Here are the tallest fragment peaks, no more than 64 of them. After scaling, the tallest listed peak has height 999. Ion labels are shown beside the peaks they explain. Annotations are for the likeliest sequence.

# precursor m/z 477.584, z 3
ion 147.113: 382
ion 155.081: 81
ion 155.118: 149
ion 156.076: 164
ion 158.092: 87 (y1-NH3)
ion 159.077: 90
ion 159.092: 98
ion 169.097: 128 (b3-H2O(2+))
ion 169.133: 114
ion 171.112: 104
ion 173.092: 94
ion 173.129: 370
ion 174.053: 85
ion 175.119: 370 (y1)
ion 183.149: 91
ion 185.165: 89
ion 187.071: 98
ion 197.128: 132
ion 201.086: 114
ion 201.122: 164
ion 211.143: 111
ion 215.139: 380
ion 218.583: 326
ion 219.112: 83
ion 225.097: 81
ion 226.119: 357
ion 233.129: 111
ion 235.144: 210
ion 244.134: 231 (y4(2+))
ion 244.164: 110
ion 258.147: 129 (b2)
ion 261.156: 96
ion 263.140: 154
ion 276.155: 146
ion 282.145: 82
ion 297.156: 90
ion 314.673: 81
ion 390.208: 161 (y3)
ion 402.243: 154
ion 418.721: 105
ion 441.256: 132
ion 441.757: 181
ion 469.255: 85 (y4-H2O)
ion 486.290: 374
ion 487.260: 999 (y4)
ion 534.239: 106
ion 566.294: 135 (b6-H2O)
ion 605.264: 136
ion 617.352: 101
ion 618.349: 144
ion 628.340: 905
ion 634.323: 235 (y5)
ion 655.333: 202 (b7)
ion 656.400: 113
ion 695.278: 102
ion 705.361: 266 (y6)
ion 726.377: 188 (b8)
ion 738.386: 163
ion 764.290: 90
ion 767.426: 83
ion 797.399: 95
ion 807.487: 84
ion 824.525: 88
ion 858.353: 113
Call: KEPAASAAAFPSQR
Confidence in the match: 99%
Mods: none
Calculated monoisotopic mass: 1429.7314 Da
Bond coverage: 7 of 13
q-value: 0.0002
Protein match: Zinc finger protein 281 (ZNF281, Q9Y2X9)
Measured neutral mass: 1429.730 Da
Residues the ladder does not order: K1-E2, P3-A7, S12-Q13

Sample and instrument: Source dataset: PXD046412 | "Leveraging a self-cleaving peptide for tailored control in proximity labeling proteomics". The analysed material came from Homo sapiens. Experimental condition: material: cells; extract: streptavidin pull-down of biotinylated proteins. Proteins were subjected to digestion with trypsin. The experiment used Q Exactive HF as its mass spectrometer. The peak lists were processed by MaxQuant, which moves fragments of known charge to their 1+ m/z.